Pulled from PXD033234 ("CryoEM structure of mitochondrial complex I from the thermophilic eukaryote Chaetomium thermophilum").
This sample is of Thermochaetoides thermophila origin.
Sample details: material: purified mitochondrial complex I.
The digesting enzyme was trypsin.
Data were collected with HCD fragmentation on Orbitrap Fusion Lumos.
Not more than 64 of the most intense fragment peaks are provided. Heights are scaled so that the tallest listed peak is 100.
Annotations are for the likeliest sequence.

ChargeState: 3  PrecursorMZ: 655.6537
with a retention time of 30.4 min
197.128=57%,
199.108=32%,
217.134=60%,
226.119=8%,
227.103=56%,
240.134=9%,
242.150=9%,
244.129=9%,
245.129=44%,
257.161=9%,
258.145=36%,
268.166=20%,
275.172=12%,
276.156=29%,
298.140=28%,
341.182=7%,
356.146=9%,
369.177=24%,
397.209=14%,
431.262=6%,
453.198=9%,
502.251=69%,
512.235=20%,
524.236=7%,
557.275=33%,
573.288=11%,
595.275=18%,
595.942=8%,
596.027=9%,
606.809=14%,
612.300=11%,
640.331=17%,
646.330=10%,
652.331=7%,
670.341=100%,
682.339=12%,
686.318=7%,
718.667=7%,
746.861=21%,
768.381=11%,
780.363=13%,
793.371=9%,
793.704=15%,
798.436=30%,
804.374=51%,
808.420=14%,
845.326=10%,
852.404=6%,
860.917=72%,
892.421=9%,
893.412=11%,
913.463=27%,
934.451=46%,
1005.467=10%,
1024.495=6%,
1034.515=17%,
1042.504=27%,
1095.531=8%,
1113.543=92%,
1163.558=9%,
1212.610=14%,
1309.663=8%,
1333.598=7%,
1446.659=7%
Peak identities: a2+ (217.134), b2+ (245.129), y2-H2O+ (257.161), y2-NH3+ (258.145), y2+ (275.172), y4+ (431.262), y13++ (682.339), b13++ (686.318), y14++ (746.861), y15++ (804.374), y16-NH3++ (852.404), y16++ (860.917), y17++ (934.451)
Putative IDs:
1. PFIDEGARDNAANYGVQK (confidence 90%)
Modifications: none
Molecular formula: C85H129N25O29
Theoretical neutral mass: 1963.9388 Da
Precursor mass error: +0.2 ppm
Explained intensity: 27%
Bond coverage: 8 of 17
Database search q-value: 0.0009
From protein: NADH-ubiquinone oxidoreductase 49 kDa subunit-like protein (CTHT_0057080, G0SCG0)
Taxon: Chaetomium thermophilum
Termini: one end was not made by the enzyme
Stretches of unproven order: G6-N13, G15-V16, Q17-K18